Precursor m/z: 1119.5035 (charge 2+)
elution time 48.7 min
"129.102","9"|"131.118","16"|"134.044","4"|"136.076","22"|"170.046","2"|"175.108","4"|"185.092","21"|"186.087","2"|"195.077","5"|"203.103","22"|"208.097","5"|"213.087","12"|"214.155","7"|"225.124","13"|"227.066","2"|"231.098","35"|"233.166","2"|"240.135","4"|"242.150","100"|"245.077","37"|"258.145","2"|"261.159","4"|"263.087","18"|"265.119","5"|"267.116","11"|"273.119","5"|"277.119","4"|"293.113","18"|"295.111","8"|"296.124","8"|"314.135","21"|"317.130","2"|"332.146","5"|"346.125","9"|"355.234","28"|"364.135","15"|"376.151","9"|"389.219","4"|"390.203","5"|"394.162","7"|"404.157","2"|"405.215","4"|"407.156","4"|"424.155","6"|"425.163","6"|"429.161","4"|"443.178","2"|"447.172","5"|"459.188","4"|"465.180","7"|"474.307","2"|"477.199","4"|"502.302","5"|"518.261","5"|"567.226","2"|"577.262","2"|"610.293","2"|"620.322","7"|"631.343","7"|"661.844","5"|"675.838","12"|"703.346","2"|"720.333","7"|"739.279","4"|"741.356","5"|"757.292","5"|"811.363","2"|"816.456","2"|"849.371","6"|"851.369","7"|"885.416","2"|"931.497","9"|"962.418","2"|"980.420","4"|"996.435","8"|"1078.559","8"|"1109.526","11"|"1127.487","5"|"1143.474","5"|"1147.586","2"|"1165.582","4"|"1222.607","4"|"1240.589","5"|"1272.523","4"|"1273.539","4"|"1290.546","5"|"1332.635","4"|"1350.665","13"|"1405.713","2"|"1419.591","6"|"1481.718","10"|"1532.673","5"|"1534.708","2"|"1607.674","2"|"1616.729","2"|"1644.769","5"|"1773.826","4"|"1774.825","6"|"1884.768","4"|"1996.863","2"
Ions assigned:
134.044,y1 +D
263.087,y2 +E
364.135,y3 +T
465.180,y4 +T
757.292,y6 +YE
1607.674,y14
1996.863,y17 +IFE
242.150,b2 +IQ
355.234,b3 +I
502.302,b4 +F
631.343,b5 +E
816.456,b7 +KG
931.497,b8 +D
1078.559,b9 +F
1165.582,b10 +S
1222.607,b11 +G
1350.665,b12 +Q
675.838,b12++
1481.718,b13 +M
741.356,b13++
1644.769,b14 +Y
1773.826,b15 +E
245.077,y2-H2O
346.125,y3-H2O
447.172,y4-H2O
739.279,y6-H2O
225.124,b2-NH3
1147.586,b10-H2O
1332.635,b12-H2O
214.155,a2
474.307,a4
175.108,internal TT-CO
185.092,internal TT-H2O
186.087,internal GQ
203.103,internal TT
213.087,internal ET-H2O
231.098,internal ET
233.166,internal IF-CO
240.135,internal EK-H2O
258.145,internal EK
261.159,internal IF
265.119,internal YE-CO
267.116,internal MY-CO
273.119,internal SGQ
277.119,internal FE
293.113,internal YE
295.111,internal MY
314.135,internal ETT-H2O
317.130,internal GQM
332.146,internal ETT
376.151,internal YET-H2O
389.219,internal QIF
390.203,internal IFE
394.162,internal YET
404.157,internal SGQM
405.215,internal FEK
407.156,internal GDFS
424.155,internal MYE
518.261,internal QIFE
136.076,imm(Y)
1774.825,b15 isotope
Best match: IQIFEKGDFSGQMYETTED - 0.99
Modifications: none
Monoisotopic mass: 2236.9834 Da
Precursor mass error: +4.0 ppm
Bond coverage: 16 of 18
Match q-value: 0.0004
From protein: Gamma-crystallin S (CRYGS, P22914)
Residues: 96-114
Protein's organism: Homo sapiens

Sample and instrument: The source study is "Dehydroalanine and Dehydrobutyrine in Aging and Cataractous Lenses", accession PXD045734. Sample: Homo sapiens. The sample: material: lens fiber cells; extract: urea-soluble fraction; lens region: inner nucleus. enzyme=trypsin. The peptide ions were fragmented by HCD; the mass spectrometer was Q Exactive.